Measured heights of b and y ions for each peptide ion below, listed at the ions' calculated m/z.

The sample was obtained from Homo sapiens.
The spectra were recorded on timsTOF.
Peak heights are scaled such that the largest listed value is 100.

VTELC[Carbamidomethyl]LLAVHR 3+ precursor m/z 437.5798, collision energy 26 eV
312.178	23	y(2)
330.166	15	b(3)
411.246	66	y(3)
434.745	28	y(7)++
443.250	24	b(4)
482.283	100	y(4)
491.287	42	y(8)++
555.808	39	y(9)++
595.367	70	y(5)
603.281	8	b(5)
606.332	30	y(10)++
708.452	37	y(6)
716.365	35	b(6)
829.449	14	b(7)
868.482	21	y(7)
981.566	19	y(8)

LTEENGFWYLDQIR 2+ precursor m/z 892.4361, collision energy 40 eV
416.262	39	y(3)
473.224	71	b(4)
531.289	100	y(4)
587.267	41	b(5)
644.289	54	b(6)
644.373	50	y(5)
791.357	46	b(7)
807.436	81	y(6)
977.436	48	b(8)
993.515	97	y(7)
1140.500	42	b(9)
1140.584	36	y(8)
1197.605	24	y(9)
1253.584	17	b(10)
1311.648	35	y(10)
1368.611	30	b(11)
1440.691	37	y(11)
1496.669	24	b(12)
1569.733	23	y(12)
1609.753	33	b(13)

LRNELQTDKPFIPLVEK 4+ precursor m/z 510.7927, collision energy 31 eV
257.143	6	b(4)++
270.192	7	b(2)
276.155	11	y(2)
293.184	9	y(5)++
375.224	21	y(3)
377.714	8	b(6)++
384.235	8	b(3)
428.238	9	b(7)++
471.787	12	y(8)++
488.308	17	y(4)
513.278	86	b(4)
535.834	13	y(9)++
549.799	8	b(9)++
585.361	100	y(5)
593.348	7	y(10)++
598.325	13	b(10)++
626.362	32	b(5)
643.871	5	y(11)++
671.859	12	b(11)++
698.445	2	y(6)
707.901	5	y(12)++
728.401	11	b(12)++
754.421	28	b(6)
776.928	5	b(13)++
845.513	4	y(7)
855.468	7	b(7)
942.566	19	y(8)
970.495	14	b(8)
1098.590	2	b(9)
1185.688	4	y(10)
1195.643	6	b(10)

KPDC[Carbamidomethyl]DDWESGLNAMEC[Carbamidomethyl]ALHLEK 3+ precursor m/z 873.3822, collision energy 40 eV
226.155	19	b(2)
276.155	18	y(2)
341.182	28	b(3)
389.239	62	y(3)
435.729	23	y(7)++
459.177	30	b(7)++
500.250	46	y(8)++
501.213	12	b(4)
523.698	20	b(8)++
526.298	100	y(4)
565.770	42	y(9)++
567.214	18	b(9)++
595.725	22	b(10)++
601.289	48	y(10)++
616.240	14	b(5)
639.382	45	y(5)
652.267	44	b(11)++
658.310	37	y(11)++
709.288	25	b(12)++
710.420	30	y(6)
714.852	17	y(12)++
731.266	40	b(6)
743.363	35	y(13)++
744.807	57	b(13)++
786.879	38	y(14)++
810.327	13	b(14)++
851.400	35	y(15)++
870.450	58	y(7)
874.848	18	b(15)++
917.346	37	b(7)
944.440	10	y(16)++
954.863	6	b(16)++
990.382	10	b(17)++
999.493	49	y(8)
1046.388	10	b(8)
1046.924	10	b(18)++
1115.453	18	b(19)++
1130.533	35	y(9)
1133.420	30	b(9)
1139.482	17	y(19)++
1171.996	26	b(20)++
1190.442	57	b(10)
1196.996	16	y(20)++
1201.570	33	y(10)
1236.517	28	b(21)++
1245.522	34	y(21)++
1303.526	27	b(11)
1315.613	8	y(11)
1417.569	8	b(12)
1428.697	12	y(12)
1485.719	6	y(13)
1488.606	8	b(13)
1572.751	13	y(14)
1619.646	16	b(14)

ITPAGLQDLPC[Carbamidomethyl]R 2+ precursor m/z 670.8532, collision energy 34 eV
432.202	57	y(3)
545.286	74	y(4)
553.334	74	b(6)
660.313	84	y(5)
788.372	66	y(6)
796.420	43	b(8)
901.456	42	y(7)
958.477	95	y(8)
1029.515	49	y(9)
1126.567	100	y(10)

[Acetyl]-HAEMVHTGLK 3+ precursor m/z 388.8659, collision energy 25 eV
251.114	76	b(2)
317.218	42	y(3)
374.166	49	b(6)++
380.156	69	b(3)
418.266	36	y(4)
424.690	84	b(7)++
453.200	95	b(8)++
493.260	83	y(9)++
509.742	86	b(9)++
511.197	82	b(4)
555.325	100	y(5)
610.265	68	b(5)
654.393	38	y(6)
747.324	25	b(6)
785.434	37	y(7)
914.476	19	y(8)

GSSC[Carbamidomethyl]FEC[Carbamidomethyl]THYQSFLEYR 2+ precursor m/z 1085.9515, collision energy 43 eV
467.225	100	y(3)
580.309	72	y(4)
727.377	34	y(5)
814.409	56	y(6)
942.468	64	y(7)
1066.372	53	b(9)
1105.531	78	y(8)
1503.669	27	y(11)